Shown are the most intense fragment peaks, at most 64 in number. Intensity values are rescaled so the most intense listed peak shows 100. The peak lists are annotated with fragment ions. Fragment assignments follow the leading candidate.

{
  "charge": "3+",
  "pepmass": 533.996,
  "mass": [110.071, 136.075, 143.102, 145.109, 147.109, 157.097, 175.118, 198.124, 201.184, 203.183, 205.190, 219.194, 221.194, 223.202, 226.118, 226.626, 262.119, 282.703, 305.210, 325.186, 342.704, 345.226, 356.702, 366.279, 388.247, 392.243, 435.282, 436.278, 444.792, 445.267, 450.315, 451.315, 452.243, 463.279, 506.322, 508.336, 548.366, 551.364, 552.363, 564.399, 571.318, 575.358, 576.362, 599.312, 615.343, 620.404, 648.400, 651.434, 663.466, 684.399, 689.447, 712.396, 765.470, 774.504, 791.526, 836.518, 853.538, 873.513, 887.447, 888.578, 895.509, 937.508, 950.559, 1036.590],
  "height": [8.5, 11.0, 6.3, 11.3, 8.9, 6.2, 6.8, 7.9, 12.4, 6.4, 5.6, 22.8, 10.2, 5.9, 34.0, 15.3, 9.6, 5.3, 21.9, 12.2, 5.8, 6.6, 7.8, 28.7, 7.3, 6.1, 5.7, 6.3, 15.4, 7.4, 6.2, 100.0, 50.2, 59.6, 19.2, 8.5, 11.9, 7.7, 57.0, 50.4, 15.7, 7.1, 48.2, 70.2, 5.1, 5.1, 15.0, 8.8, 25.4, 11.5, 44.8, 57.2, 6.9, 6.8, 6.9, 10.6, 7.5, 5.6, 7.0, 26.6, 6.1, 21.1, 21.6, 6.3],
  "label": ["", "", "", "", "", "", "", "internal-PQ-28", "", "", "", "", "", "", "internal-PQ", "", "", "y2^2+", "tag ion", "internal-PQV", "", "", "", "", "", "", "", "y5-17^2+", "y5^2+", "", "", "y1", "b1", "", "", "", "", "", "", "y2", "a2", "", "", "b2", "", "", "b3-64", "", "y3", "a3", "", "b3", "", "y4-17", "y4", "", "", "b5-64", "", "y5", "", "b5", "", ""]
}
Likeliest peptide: (itraq8)-M(ox)FLPQVIK(itraq8) - 99%
Modified residues: an iTRAQ 8-plex tag on the N-terminus, oxidation on M1 and an iTRAQ 8-plex tag on K8; Molecular formula: C61[13C]14H126N16[15N]2O17S; Monoisotopic mass: 1598.9679 Da; Intensity explained: 49%; Bond coverage: 7 of 7; Protein match: Methionine synthase (PTTT1_LOCUS31673, A0A8J9X531); Species: Phaeodactylum tricornutum; Measured neutral mass: 1598.966 Da; Order not fixed by the main ion series: none

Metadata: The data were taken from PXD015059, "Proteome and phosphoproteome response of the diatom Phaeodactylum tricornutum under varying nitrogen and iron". The sample derives from Phaeodactylum tricornutum. Recorded for this sample: material: cells. The proteins had been digested by trypsin. Measurements were performed with LTQ Orbitrap Velos as the instrument.